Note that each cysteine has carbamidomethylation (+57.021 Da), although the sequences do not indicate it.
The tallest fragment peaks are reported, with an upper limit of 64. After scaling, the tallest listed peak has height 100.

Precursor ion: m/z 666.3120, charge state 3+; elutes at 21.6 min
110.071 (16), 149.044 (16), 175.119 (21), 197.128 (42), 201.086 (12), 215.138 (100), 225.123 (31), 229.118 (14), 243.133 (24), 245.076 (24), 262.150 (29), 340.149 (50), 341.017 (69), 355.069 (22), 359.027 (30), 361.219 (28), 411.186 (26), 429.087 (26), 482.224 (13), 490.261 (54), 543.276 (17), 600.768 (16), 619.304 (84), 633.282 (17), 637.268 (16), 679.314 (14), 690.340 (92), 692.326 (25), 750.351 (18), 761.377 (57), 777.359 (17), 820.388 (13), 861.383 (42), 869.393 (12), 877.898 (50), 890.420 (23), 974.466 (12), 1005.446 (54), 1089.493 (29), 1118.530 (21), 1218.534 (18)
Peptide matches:
1. ELDAANHQIDEAAEEVSR | tentative, 50%
2. ELDAANHQLDEAAEEVSR | tentative, 50%
Matched peaks for the first candidate: H immonium = 110.071, y1 = 175.119, internal EA = 201.086, a2 = 215.138, b2-H2O = 225.123, internal LD = 229.118, b2 = 243.133, internal DE = 245.076, y2 = 262.150, b3-H2O = 340.149, y3 = 361.219, b4-H2O = 411.186, b5-H2O = 482.224, y4 = 490.261, y5 = 619.304, y6 = 690.340, y12++ = 692.326, y7 = 761.377, y15++ = 820.388, b8-H2O = 861.383, y16-NH3++ = 869.393, y16++ = 877.898, y8 = 890.420, b9-H2O = 974.466, y9 = 1005.446, b10-H2O = 1089.493, y10 = 1118.530, b11-H2O = 1218.534

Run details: The sample: material: biological traces on historical clothing; extract: SDS-PAGE single band, trypsin digest. The protein sample was treated with trypsin for digestion. Tandem mass spectra were obtained on Orbitrap Astral.